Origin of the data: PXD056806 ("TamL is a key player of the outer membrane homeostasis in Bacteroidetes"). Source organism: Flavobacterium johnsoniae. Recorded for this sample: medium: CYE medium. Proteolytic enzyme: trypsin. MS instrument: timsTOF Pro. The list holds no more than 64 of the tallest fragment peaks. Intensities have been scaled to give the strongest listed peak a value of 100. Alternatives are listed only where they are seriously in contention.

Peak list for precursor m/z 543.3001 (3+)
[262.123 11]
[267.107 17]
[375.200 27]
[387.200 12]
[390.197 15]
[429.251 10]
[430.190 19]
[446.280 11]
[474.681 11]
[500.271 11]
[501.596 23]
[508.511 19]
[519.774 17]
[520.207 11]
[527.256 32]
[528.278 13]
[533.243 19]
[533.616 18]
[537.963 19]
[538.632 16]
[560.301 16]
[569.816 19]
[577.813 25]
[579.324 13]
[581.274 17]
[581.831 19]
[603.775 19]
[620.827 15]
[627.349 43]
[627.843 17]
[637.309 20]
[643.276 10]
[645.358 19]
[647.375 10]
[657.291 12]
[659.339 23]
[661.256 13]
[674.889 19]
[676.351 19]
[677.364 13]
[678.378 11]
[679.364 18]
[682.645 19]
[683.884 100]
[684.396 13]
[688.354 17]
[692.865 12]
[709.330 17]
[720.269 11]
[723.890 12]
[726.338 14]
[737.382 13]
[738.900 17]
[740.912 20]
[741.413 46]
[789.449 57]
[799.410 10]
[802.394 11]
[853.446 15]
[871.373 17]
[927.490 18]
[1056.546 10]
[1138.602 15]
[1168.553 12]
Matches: {"FNLVVEHITKENGK": 0.99}
Modified residues: none
Monoisotopic mass: 1626.8730 Da
Mass error: +3.4 ppm
Matched intensity: 31%
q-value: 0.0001
Species: Flavobacterium johnsoniae
Observed mass: 1626.878 Da
Order not fixed by the main ion series: E6-H7, I8-K14
Assignments: y7 at 789.449 | y9^2 at 528.278 | y10^2 at 577.813 | y11^2 at 627.349 | y12^2 at 683.884 | y13^2 at 740.912 | b2 at 262.123 | b3 at 375.200 | y4-NH3 at 430.190 | y6-NH3 at 659.339 | y9-NH3^2 at 519.774 | y12-H2O^2 at 674.889